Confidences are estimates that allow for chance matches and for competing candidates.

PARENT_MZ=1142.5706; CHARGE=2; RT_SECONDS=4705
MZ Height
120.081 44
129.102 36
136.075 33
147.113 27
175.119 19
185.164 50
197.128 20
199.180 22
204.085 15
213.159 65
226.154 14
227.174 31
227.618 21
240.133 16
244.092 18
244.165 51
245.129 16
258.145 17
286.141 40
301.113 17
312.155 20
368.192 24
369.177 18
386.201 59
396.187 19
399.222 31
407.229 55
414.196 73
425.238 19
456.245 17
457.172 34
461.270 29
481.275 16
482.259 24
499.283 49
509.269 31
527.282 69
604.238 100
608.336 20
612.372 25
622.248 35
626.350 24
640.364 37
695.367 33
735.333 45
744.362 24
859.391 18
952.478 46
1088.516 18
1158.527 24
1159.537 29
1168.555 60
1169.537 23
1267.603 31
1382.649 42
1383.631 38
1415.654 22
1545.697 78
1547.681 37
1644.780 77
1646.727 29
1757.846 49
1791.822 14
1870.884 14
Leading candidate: GAN(+0.98)GIIIVYDVTDQESFTNVK
Match confidence: strong, 95%
Other contenders: -
Formula: C101H158N24O36; Theoretical neutral mass: 2283.1271 Da; Explained intensity: 50%; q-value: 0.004; Neutral mass: 2283.127 Da; Order not fixed by the main ion series: G1-N3, T12-D13, Q14-E15, T18-V20
Peak labels:
120.081 imm F
129.102 y1-H2O
136.075 imm Y
147.113 y1
244.092 b3
286.141 int N(+0.98)GI
301.113 b4
386.201 a5
396.187 b5-H2O
399.222 int N(+0.98)GII
414.196 b5
461.270 y4
499.283 a6
509.269 b6-H2O
527.282 b6
608.336 y5
612.372 a7
640.364 b7
695.367 y6
952.478 y8
1168.555 y10
1267.603 y11
1382.649 y12
1545.697 y13
1644.780 y14
1757.846 y15

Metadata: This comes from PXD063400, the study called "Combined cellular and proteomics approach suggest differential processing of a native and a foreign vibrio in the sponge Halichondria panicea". Experimental condition: organism: Halichondria panicea; material: dissociated sponge cells. Enzyme: trypsin. Mass spectrometer: Q Exactive Plus. Fragmentation method: HCD.